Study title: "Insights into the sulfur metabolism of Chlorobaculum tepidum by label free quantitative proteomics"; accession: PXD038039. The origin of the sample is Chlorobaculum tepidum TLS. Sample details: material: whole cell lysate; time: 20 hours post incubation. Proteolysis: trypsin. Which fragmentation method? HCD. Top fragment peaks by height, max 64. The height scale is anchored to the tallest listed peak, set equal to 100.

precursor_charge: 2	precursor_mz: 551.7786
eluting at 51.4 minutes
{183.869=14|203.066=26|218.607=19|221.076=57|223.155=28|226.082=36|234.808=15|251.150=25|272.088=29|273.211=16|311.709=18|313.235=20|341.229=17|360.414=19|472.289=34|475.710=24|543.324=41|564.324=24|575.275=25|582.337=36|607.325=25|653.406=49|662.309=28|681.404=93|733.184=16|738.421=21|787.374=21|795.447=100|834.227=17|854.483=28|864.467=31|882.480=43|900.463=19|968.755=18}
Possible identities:
* LRAPGSVGGSSD (0.99)
Molecular formula: C44H75N15O18
Bond coverage: 6 of 11
From protein: Large ribosomal subunit protein uL3 (rplC, Q8KAH2)
Observed mass: 1101.543 Da
Fragment annotation:
- 221.076: y2
- 341.229: b3
- 582.337: b6
- 681.404: b7
- 738.421: b8
- 795.447: b9
- 882.480: b10
- 203.066: y2-H2O
- 564.324: b6-H2O
- 864.467: b10-H2O
- 313.235: a3
- 653.406: a7
- 854.483: a10